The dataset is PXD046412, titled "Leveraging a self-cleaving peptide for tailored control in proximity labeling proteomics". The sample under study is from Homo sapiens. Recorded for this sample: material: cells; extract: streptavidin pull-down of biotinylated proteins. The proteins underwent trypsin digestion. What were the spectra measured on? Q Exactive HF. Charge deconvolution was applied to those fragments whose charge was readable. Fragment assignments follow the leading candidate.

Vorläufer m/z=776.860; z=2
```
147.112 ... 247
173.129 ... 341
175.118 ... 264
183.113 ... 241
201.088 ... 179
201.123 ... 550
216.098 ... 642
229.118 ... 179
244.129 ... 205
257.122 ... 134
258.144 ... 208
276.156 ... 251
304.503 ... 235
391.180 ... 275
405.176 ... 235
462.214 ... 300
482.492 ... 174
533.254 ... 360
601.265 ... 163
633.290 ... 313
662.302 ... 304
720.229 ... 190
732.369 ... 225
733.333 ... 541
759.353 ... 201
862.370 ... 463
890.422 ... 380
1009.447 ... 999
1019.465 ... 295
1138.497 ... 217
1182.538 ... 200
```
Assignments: 147.11 y1+ +K; 276.16 y2+ +E; 391.18 y3+ +D; 462.21 y4+ +A; 533.25 y5+ +A; 662.30 y6+ +E; 733.33 y7+ +A; 862.37 y8+ +E; 1009.45 y9+ +F; 633.29 y11++ +QQ; 201.12 b2+ +VT; 258.14 y2-H2O+; 183.11 b2-H2O+; 173.13 a2+; 201.09 internal EA; 216.10 internal SQ; 257.12 internal QQ; 405.18 internal QFE
Candidates: {"VTSQQFEAEAADEK": "firm, 99%"}
Share of listed intensity explained: 69% | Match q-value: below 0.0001 | Source protein: Tetratricopeptide repeat protein 33 (TTC33, Q6PID6) | Location: 17-30 | Taxon: Homo sapiens | Residues whose order the peaks leave open: V1-T2